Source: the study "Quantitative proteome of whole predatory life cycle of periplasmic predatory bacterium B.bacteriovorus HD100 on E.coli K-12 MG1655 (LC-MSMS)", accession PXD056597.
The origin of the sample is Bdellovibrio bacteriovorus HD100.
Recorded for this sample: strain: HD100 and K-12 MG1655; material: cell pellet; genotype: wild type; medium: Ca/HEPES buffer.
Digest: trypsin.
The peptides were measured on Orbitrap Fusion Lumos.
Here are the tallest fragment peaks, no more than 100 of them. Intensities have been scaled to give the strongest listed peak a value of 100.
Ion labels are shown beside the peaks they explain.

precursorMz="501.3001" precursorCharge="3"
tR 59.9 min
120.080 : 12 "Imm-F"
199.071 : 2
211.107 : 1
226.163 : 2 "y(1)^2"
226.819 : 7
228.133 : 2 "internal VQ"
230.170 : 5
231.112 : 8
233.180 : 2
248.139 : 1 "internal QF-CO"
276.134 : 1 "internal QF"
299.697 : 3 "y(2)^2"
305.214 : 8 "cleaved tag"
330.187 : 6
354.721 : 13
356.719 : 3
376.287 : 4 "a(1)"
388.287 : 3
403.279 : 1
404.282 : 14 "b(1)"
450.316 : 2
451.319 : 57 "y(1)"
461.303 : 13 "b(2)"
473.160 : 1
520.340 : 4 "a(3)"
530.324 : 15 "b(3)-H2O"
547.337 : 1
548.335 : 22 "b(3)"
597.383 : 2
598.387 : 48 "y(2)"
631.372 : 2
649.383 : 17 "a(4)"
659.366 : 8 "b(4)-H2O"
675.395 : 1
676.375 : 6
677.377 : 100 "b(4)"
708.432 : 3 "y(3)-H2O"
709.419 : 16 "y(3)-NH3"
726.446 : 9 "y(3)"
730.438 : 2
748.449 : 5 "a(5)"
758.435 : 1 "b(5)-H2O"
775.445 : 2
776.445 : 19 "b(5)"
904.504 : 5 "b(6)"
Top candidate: (tmtpro)-VGSEVQFK(tmtpro) (99%)
Calculated mass: 1500.8797 Da; Bond coverage: 7 of 7; From protein: Lipoprotein (Bd2371, Q6MKL7); Taxon: Bdellovibrio bacteriovorus; Precursor neutral mass: 1500.878 Da